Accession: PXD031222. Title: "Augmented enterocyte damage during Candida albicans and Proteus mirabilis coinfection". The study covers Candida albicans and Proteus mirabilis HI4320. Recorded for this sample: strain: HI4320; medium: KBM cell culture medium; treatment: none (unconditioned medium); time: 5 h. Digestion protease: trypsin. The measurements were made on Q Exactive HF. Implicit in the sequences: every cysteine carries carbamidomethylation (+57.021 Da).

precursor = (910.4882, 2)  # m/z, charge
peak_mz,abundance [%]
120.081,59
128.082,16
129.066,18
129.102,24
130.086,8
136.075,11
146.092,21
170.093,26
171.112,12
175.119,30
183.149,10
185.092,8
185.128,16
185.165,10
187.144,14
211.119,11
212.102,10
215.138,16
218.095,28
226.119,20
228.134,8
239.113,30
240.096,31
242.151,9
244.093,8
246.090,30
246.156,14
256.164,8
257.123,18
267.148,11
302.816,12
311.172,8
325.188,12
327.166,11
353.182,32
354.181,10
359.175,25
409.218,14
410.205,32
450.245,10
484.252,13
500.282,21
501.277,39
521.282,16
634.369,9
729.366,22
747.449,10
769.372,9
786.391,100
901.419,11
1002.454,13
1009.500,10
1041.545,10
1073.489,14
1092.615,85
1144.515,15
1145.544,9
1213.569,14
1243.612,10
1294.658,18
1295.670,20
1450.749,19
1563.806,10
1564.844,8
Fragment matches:
ion	m/z
y1	175.119
y4	450.245
y5	521.282
y6	634.369
y7	747.449
y10	1092.615
y14	1450.749
b2	257.123
b2-H2O	239.113
b2-NH3	240.096
b3-NH3	353.182
b4-H2O	409.218
b4-NH3	410.205
immonium F	120.081
ID: QQLGVSDPTFLLAFAGR, firm, 99%
PTMs: none
Calculated monoisotopic mass: 1818.9628 Da
Intensity explained: 33%
Cleavages seen: 8 of 16
From protein: Glycosyl transferase (PMI3161, B4F0X3)
Location: 183-199
Measured neutral mass: 1818.962 Da